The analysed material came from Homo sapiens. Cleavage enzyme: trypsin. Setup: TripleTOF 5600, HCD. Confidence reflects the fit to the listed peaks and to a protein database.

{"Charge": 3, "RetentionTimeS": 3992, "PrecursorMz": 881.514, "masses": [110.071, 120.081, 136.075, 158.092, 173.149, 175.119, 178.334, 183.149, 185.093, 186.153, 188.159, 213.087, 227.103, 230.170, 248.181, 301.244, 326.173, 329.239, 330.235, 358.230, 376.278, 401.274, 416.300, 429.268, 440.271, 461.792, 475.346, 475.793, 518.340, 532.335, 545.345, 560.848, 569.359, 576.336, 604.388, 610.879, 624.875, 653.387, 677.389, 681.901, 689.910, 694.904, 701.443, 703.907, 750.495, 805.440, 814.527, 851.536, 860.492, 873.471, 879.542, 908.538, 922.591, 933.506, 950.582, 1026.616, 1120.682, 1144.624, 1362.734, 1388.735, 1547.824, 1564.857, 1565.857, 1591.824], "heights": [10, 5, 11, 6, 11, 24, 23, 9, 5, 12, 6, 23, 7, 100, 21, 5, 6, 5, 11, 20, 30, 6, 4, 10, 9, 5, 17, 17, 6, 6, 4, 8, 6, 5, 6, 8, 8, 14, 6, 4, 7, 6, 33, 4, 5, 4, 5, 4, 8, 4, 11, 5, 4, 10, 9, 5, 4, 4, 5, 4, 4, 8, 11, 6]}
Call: [TMT6plex]-YK[TMT6plex]EAIGQGTPIPDLPEVK[TMT6plex]
Conf.: confident, 99%
Theoretical neutral mass: 2641.5299 Da; Protein match: Nebulin (NEB, P20929); Position in protein: 7886-7903; Taxon: Homo sapiens; Observed mass: 2641.520 Da; Order not shown by the fragments: Y1-K2, P10-I11, P12-D13
Peak identities: intact tag at 230.170; y4 at 701.443; y1 at 376.278; b4++ at 475.793; y2 at 475.346; b8++ at 653.387; b3 at 879.542; imm(Y) at 136.075; b4 at 950.582; b3++ at 440.271; b6++ at 560.848; b7++ at 624.875; b5++ at 532.335; int IPD at 326.173; b9-H2O++ at 694.904; y3 at 604.388; b2 at 750.495; y5 at 814.527; y7 at 1026.616; b9++ at 703.907; b6 at 1120.682; a3 at 851.536